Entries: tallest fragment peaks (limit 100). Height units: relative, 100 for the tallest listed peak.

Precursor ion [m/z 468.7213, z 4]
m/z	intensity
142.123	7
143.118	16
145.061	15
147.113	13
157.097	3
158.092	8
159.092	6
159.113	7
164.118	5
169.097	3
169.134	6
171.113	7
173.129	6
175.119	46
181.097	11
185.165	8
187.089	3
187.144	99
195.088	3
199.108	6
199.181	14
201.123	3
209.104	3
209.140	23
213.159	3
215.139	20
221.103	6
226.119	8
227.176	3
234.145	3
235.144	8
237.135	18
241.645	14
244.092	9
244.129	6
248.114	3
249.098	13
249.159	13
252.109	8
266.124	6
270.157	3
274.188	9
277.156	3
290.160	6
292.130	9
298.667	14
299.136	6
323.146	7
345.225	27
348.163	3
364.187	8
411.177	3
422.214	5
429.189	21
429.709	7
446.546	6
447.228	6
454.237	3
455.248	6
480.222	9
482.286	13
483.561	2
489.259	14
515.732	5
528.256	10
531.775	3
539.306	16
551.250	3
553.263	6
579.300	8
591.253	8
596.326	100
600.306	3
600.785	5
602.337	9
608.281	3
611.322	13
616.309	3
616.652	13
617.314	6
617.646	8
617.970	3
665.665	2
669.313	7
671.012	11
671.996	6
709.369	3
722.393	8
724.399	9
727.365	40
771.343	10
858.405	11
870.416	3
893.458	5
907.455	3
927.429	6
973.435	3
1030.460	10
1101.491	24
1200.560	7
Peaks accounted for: {"internal-VA-CO": 143.118, "b2+": 145.061, "internal-GV": 157.097, "y1-NH3+": 158.092, "internal-VA": 171.113, "y1+": 175.119, "internal-GH": 195.088, "internal-HA": 209.104, "internal-HV-CO": 209.140, "b3-H2O+": 226.119, "internal-HV": 237.135, "y4++": 241.645, "internal-AGD": 244.092, "b3+": 244.129, "internal-GGH": 252.109, "internal-QH": 266.124, "y5++": 270.157, "y2+": 274.188, "internal-YQ": 292.130, "y6++": 298.667, "internal-GGHA": 323.146, "y3+": 345.225, "y7++": 364.187, "internal-YQH": 429.189, "y8++": 429.709, "y13+++": 446.546, "y4+": 482.286, "y10++": 515.732, "internal-VYQH": 528.256, "y5+": 539.306, "y11++": 551.250, "y6-NH3+": 579.300, "y6+": 596.326, "y12++": 600.785, "y13++": 669.313, "y7+": 727.365, "y8+": 858.405, "y9+": 973.435, "y10+": 1030.460, "y11+": 1101.491, "y12+": 1200.560}
Suggested sequence: SGVYQHVAGDMMGGHAVR
Estimated probability: 99%
Mods: none
Formula: C78H122N26O24S2
Error: -0.3 ppm
Cleavages seen: 15 of 17
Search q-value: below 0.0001
Neutral mass: 1870.856 Da
Residues the ladder does not order: S1-G2, Y4-Q5

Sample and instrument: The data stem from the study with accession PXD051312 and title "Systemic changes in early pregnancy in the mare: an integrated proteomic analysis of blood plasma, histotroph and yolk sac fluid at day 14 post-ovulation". This one is from Equus caballus. enzyme=trypsin. Fragmentation = HCD.